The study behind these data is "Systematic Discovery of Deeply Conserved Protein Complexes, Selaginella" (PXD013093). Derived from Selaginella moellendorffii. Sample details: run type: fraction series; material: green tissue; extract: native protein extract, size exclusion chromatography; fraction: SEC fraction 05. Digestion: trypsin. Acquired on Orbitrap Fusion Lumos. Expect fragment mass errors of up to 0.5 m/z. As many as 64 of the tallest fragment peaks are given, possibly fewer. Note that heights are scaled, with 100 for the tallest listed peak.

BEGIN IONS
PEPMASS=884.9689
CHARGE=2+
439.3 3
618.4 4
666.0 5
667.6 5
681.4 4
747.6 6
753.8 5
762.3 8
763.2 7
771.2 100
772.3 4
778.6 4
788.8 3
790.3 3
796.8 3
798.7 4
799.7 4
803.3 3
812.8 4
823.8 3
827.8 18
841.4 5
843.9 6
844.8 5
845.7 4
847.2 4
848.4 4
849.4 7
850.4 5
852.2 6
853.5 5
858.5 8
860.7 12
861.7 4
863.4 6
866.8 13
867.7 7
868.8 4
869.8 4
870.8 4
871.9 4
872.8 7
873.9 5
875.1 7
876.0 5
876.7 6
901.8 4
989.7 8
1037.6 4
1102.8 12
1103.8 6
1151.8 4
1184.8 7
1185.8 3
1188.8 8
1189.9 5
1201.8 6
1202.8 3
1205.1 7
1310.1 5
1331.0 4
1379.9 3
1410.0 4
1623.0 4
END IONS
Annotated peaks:
m/z 618.4: y5
m/z 747.6: y6 +E
m/z 860.7: y7 +L
m/z 989.7: y8 +E
m/z 1102.8: y9 +L
m/z 1201.8: y10 +V
m/z 1331.0: y11 +E
m/z 666.0: y11^2+
m/z 771.2: y13^2+ +PI
m/z 827.8: y14^2+ +I
m/z 667.6: b6
m/z 1151.8: b10
m/z 1623.0: b14
m/z 1184.8: y10-NH3
m/z 861.7: y7 13C
m/z 1103.8: y9 13C
m/z 1185.8: y10-NH3 13C
m/z 1202.8: y10 13C
Candidates, best first:
1. DIPIEVLELENKNDK - almost certain
Mods: none
Elemental formula: C77H129N19O28
Precursor mass error: -1.2 ppm
Matched intensity: 48%
Bonds covered: 10 of 14
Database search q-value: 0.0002
Precursor neutral mass: 1767.923 Da
Stretches of unproven order: P3-I4, N11-D14